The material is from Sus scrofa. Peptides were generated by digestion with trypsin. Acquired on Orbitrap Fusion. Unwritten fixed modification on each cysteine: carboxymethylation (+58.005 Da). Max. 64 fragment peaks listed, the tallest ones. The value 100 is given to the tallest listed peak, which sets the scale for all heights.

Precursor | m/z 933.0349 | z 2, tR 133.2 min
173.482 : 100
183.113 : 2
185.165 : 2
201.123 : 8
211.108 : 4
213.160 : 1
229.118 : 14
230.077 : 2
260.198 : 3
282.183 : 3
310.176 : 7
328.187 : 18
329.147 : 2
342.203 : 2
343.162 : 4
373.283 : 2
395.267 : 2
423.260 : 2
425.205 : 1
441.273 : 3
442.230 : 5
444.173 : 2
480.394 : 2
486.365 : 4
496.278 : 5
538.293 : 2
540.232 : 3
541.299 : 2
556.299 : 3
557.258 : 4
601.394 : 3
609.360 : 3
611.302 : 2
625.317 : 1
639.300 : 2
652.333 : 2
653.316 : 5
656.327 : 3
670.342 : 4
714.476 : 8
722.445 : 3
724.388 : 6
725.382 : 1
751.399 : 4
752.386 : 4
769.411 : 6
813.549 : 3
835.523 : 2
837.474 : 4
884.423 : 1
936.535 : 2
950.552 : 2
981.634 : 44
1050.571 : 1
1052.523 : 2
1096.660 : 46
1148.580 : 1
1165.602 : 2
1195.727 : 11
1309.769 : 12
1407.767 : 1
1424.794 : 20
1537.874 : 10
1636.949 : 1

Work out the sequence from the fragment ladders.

The precursor m/z of 933.0349 at charge 2+ translates to a neutral mass of 1864.055 Da.

Stepping through the y ions from the C-terminus, beginning from water plus a proton (19.018):
y2 260.198: +241.180 = a gap that may be K + L/I (this step gives no order)
y3 373.283: +113.085 = L/I
y4 486.365: +113.082 = L/I
y5 601.394: +115.029 = D
y6 714.476: +113.082 = L/I
y7 813.549: +99.073 = V
y9 981.634: +168.085 = a gap that may be A + P (this step gives no order)
y10 1096.660: +115.026 = D
y11 1195.727: +99.067 = V
y12 1309.769: +114.042 = N
y13 1424.794: +115.025 = D
y14 1537.874: +113.080 = L/I
y15 1636.949: +99.075 = V
End of the y ladder to MH+: 228.11 = a gap that may be D + L/I, or E + V (this step gives no order)

b series | from N-terminus | start H+ (1.007):
b2 229.118: +228.111 = a gap that may be D + L/I, or E + V, or M + P (this step gives no order)
b3 328.187: +99.069 = V
b4 441.273: +113.086 = L/I
b5 556.299: +115.026 = D
b6 670.342: +114.043 = N
b7 769.411: +99.069 = V
b8 884.423: +115.012 = D
b10 1052.523: +168.100 = a gap that may be A + P (this step gives no order)

That gives {228.111}VLDNVD{168.100}VLDLL{241.180}; these steps do not settle the rest. Each L may be isoleucine.

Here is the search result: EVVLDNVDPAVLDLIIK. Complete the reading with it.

228.111 Da is EV, whose residues add up to 228.111.
168.100 Da is PA, whose residues add up to 168.090.
241.180 Da is IK, whose residues add up to 241.179.
Calculated mass 1864.056 Da; observed 1864.055 Da.

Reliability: 99%
Matched peaks:
internal-VL-28 185.165
a2 201.123
b2-18 211.108
internal-VL 213.160
b2 229.118
internal-DN 230.077
y2 260.198
b3-18 310.176
b3 328.187
internal-DNV 329.147
internal-LDL 342.203
internal-LDN 343.162
y3 373.283
b4-18 423.260
b4 441.273
internal-VLDN 442.230
internal-DNVD 444.173
y4 486.365
internal-PAVLD 496.278
b5-18 538.293
b5 556.299
y5 601.394
internal-PAVLDL 609.360
b6-18 652.333
b6-17 653.316
b6 670.342
y6 714.476
b7-18 751.399
b7-17 752.386
b7 769.411
y7 813.549
b8 884.423
y9 981.634
b10 1052.523
y10 1096.660
y11 1195.727
y12 1309.769
y13-17 1407.767
y13 1424.794
y14 1537.874
y15 1636.949